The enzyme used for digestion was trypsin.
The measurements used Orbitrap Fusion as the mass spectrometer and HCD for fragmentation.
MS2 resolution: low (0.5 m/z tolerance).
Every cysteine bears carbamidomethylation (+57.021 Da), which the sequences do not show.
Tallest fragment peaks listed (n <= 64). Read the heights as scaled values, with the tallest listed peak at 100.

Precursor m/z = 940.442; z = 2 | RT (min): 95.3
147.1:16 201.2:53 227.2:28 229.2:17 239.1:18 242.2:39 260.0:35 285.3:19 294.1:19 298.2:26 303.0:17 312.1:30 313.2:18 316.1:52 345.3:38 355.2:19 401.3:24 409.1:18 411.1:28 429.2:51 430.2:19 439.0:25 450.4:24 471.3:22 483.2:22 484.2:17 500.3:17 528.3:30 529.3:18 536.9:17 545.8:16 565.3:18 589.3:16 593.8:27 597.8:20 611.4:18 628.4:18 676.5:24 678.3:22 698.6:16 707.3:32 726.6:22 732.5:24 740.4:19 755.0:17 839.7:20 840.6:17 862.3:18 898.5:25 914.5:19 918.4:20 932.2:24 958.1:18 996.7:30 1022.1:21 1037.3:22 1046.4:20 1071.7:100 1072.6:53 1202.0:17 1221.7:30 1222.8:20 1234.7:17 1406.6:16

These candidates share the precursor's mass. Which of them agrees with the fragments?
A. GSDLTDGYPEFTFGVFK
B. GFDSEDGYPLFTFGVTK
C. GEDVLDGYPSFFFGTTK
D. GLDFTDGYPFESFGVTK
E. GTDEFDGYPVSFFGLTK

A fits best.

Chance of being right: 0.99
Peak annotations: 147.1 is y1 | 294.1 is y2 | 450.4 is y4 | 698.6 is y6 | 1071.7 is y9 | 1234.7 is y10 | 1406.6 is y12 | 260.0 is b3 | 589.3 is b6 | 242.2 is b3-H2O | 355.2 is b4-H2O | 628.4 is b7-H2O | 345.3 is a4 | 1072.6 is y9 iso1